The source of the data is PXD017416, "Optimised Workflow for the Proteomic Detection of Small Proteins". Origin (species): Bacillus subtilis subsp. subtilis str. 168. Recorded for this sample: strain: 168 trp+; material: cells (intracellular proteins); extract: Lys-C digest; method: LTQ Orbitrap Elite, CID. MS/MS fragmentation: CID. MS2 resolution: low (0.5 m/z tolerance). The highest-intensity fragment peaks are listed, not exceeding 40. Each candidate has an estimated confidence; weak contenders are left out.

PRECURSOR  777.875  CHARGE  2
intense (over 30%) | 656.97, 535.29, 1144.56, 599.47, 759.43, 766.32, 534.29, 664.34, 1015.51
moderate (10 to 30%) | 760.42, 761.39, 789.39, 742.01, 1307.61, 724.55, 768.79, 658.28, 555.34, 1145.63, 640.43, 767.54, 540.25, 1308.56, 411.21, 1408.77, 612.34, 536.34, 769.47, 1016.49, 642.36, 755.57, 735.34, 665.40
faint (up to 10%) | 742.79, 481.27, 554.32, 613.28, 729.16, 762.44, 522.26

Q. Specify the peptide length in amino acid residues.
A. Peptide length = 12 residues.

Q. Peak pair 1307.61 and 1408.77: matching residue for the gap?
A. With a residue mass of 101.05, threonine (T) matches the gap of 101.16.

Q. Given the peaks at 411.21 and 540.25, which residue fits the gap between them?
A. The spacing comes out at 129.04. That corresponds to glutamate (E), residue mass 129.04.

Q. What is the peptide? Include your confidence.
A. LEDRQFPEEYTK, 99%

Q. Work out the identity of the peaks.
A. 411.21 is y3, 522.26 is y4-H2O, 540.25 is y4, 599.47 is y9++, 642.36 is b5, 656.97 is y10++, 766.32 is y6, 768.79 is precursor-H2O++, 789.39 is b6, 1015.51 is b8, 1016.49 is b8 13C, 1144.56 is b9, 1145.63 is b9 13C, 1307.61 is b10, 1308.56 is b10 13C, 1408.77 is b11

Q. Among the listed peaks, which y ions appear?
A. y3, y4, y6, y9 and y10.

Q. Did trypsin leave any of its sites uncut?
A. Missed after R4; count 1.